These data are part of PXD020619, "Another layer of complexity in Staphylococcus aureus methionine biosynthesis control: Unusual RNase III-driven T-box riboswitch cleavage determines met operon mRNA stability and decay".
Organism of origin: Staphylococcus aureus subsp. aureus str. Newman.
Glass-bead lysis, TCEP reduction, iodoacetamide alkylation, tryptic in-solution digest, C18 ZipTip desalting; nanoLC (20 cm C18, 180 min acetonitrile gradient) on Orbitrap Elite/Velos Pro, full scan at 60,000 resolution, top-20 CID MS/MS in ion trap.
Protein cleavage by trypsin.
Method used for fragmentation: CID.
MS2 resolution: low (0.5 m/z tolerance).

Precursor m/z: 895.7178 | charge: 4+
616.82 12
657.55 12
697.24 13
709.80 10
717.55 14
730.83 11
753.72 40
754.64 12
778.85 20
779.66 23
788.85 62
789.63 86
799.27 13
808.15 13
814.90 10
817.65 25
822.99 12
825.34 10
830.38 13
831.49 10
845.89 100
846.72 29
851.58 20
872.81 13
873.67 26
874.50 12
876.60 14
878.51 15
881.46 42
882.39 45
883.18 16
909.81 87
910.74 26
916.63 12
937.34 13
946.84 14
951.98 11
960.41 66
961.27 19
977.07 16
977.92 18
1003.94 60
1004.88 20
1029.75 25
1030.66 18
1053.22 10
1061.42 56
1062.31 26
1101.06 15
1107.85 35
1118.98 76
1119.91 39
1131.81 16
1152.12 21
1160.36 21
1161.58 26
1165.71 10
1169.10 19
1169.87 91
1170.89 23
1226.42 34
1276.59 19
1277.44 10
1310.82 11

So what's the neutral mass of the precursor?
3578.842 Da, the result of (m/z minus 1.00728) times 4.

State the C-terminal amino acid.
Lysine, symbol K.

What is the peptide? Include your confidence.
MKDTQLAQITLTDDSTGAIANPIHLSTAYKHPK (99%)

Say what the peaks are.
881.46 = y(16)++, 909.81 = y(17)++ +G, 960.41 = y(18)++ +T, 1003.94 = y(19)++ +S, 1061.42 = y(20)++ +D, 1118.98 = y(21)++ +D, 1169.10 = y(22)++ +T, 1107.85 = y(31)+++, 717.55 = b(6)+, 916.63 = b(8)+ +AQ, 882.39 = b(16)++

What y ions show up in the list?
y16, y17, y18, y19, y20, y21, y22 and y31.

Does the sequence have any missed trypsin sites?
2 altogether: after K2 and K30.